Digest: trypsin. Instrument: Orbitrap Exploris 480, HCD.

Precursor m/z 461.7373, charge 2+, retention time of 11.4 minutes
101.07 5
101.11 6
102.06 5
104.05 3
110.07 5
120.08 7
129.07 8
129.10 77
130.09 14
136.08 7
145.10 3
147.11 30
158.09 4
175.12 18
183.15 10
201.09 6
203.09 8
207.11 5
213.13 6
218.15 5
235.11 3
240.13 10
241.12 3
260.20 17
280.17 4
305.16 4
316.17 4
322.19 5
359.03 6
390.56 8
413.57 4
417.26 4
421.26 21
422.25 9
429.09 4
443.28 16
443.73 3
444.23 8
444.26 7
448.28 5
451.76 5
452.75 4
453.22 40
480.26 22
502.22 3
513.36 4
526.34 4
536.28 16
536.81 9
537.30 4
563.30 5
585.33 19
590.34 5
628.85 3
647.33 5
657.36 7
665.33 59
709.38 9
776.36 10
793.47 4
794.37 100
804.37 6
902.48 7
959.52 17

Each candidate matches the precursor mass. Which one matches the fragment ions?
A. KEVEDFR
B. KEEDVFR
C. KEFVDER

B.

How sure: 99%
Fragment matches:
175.12	y1
322.19	y2
421.26	y3
536.28	y4
665.33	y5
794.37	y6
502.22	b4
158.09	y1-NH3
305.16	y2-NH3
776.36	y6-H2O
240.13	b2-H2O
241.12	b2-NH3
101.11	a1
453.22	precursor-NH3^2+
102.06	imm(E)
120.08	imm(F)